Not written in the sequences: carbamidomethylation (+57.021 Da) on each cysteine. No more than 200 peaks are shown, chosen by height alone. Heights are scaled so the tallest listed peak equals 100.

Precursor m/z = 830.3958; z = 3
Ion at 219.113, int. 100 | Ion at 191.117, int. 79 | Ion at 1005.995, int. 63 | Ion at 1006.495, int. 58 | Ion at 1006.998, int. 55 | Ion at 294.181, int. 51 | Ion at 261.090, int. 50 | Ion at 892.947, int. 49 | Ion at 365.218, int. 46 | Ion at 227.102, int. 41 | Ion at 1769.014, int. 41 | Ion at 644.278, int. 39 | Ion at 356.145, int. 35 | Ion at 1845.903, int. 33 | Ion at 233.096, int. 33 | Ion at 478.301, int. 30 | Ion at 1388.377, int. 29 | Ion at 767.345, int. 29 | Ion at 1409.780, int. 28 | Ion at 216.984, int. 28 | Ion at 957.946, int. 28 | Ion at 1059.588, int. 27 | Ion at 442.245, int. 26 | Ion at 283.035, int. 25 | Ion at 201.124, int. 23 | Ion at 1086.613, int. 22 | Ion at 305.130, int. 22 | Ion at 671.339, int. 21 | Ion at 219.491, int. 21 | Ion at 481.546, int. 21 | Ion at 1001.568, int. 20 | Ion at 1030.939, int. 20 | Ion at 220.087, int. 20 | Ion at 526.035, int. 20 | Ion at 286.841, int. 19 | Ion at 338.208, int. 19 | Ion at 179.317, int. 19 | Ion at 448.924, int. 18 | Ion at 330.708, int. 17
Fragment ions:
191.12 → a2
219.11 → b2
294.18 → y2
356.15 → int EPE
365.22 → y3
478.30 → y4
892.95 → y15++
1006.00 → y17++
1006.50 → y17++ M+1
1007.00 → y17++ M+2
1409.78 → y12
First choice: FAMEPEEMDSDVLRDFVIAFK
How sure: fairly confident
Mods: none
Chemical formula: C112H169N25O35S2
Intensity explained: 45%
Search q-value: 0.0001
From protein: Protein disulfide-isomerase A4 (PDIA4, A0A671WKI0)
Residues: 481-501
Observed mass: 2488.166 Da
Order not shown by the fragments: F1-A2, M3-E4, P5-E6, E7-D9, S10-V17, F20-K21

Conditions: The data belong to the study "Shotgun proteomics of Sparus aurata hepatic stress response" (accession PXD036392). The analysed material came from Sparus aurata. Experimental condition: material: liver; trial: overcrowding; time: 54 days. The enzyme used for digestion was trypsin. Acquisition instrument: Q Exactive.